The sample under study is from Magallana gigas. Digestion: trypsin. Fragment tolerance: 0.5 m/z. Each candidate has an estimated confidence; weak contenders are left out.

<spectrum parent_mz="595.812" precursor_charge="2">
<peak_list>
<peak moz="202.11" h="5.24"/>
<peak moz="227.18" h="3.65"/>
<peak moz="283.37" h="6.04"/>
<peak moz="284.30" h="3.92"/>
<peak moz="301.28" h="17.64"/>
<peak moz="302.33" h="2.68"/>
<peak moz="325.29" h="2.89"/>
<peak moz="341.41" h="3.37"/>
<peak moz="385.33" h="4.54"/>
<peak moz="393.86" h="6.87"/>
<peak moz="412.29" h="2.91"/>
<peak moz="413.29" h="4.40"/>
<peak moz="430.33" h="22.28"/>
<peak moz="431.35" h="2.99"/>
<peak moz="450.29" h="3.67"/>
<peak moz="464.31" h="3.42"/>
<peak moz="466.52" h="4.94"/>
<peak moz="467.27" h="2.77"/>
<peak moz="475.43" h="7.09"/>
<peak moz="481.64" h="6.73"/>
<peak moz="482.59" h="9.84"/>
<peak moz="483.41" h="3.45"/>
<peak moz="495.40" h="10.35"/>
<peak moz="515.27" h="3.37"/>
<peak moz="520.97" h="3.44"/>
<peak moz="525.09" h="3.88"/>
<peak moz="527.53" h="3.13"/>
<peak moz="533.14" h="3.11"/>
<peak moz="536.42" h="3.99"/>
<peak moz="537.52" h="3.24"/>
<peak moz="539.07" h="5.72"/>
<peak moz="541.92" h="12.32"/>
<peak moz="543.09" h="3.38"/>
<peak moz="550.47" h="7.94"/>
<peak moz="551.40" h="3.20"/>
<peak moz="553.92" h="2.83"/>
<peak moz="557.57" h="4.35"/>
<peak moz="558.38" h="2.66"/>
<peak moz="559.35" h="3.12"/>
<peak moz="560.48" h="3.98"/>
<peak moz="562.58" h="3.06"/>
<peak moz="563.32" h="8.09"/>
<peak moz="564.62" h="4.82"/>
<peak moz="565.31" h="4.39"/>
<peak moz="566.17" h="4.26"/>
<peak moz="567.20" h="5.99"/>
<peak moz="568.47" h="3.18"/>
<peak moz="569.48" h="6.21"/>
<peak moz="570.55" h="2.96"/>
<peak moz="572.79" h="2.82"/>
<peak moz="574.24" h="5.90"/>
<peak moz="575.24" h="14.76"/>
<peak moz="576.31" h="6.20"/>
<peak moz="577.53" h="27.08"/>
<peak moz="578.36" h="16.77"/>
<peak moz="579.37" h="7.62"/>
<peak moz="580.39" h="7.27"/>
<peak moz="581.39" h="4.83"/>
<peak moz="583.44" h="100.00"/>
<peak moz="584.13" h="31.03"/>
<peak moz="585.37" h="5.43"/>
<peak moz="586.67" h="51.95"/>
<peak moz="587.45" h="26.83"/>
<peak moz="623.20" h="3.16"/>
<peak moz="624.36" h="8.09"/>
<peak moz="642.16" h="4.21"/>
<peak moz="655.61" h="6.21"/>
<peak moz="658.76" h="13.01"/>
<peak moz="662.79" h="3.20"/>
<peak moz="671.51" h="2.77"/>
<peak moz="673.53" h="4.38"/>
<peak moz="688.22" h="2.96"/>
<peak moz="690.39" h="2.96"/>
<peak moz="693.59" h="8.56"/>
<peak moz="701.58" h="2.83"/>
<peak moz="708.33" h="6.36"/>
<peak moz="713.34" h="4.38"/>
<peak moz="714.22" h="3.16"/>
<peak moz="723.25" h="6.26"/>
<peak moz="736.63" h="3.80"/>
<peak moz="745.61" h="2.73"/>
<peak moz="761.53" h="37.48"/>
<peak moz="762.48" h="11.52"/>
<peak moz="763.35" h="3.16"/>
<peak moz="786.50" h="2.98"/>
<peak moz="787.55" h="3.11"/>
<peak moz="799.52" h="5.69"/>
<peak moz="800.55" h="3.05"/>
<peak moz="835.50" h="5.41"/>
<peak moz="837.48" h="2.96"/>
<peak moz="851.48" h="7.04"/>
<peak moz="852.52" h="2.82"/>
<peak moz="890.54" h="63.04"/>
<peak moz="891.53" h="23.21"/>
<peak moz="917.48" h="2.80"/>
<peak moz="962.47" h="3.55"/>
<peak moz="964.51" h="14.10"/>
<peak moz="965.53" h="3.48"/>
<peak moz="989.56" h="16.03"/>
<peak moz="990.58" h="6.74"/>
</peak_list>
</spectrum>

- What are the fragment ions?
    761.53 y6
  890.54 y7
  989.56 y8
  495.40 y8^2
  202.11 b2
  301.28 b3
  430.33 b4
  690.39 b6
  917.48 b8
  412.29 b4-H2O
  413.29 b4-NH3
  575.24 b5-H2O
  786.50 b7-H2O
  586.67 p-H2O^2
  431.35 b4 iso1
  762.48 y6 iso1
  891.53 y7 iso1
  990.58 y8 iso1

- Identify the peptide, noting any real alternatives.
  * NSVEYPNLVR (confidence 99%)

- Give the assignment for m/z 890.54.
  The signal at m/z 890.54 is annotated y7: the last 7 residues (EYPNLVR), charge 1+.

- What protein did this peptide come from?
  Mitochondria-eating protein C-terminal domain-containing protein (CGI_10011344, K1Q868), residues 1205 to 1214; it is shared, with other genes numbering 3.

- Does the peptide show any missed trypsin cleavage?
  Zero missed sites.